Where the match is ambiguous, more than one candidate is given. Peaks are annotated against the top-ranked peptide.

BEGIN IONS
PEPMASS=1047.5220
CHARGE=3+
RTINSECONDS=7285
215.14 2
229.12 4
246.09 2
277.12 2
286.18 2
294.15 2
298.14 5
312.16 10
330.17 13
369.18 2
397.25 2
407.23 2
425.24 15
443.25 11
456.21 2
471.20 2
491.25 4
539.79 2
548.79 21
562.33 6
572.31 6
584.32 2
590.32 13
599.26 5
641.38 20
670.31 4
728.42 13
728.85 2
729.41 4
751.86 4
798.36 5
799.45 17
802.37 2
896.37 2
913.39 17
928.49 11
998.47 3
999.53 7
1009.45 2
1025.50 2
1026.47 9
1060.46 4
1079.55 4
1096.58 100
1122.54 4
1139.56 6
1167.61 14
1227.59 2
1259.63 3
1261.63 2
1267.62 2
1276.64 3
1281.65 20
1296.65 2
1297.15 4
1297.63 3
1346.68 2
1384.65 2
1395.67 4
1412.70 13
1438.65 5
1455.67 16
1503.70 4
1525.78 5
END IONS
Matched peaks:
641.38: y5
799.45: y7 +AS
928.49: y8 +E
999.53: y9 +A
1096.58: y10 +P
548.79: y10^2
1167.61: y11 +A
584.32: y11^2
1281.65: y12 +N
1412.70: y13 +M
1525.78: y14 +L
1227.59: y22^2
229.12: b2 +EV
330.17: b3 +T
443.25: b4 +L
590.32: b5 +F
1259.63: b11
491.25: y9-H2O^2
1079.55: y10-NH3
539.79: y10-H2O^2
1395.67: y13-NH3
1267.62: y23-NH3^2
312.16: b3-H2O
425.24: b4-H2O
572.31: b5-H2O
562.33: a5
215.14: int TL
246.09: int MN
298.14: int PAE
369.18: int APAE
471.20: int PMNQ
599.26: int PMNQQ
670.31: int PMNQQA
Peptide candidates:
1) EVTLFPMNQQAQDLLMNAPAEASPQQLR [99%]
PTMs: none
Formula: C135H218N38O44S2
Precursor mass error: +0.4 ppm
Share of listed intensity explained: 73%
Bond coverage: 15 of 27
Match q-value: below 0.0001
Measured neutral mass: 3139.544 Da
Stretches of unproven order: E1-V2, M7-A11, Q12-L14, A22-S23, P24-R28

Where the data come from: Proteins were digested with trypsin. Instrument used: Q Exactive.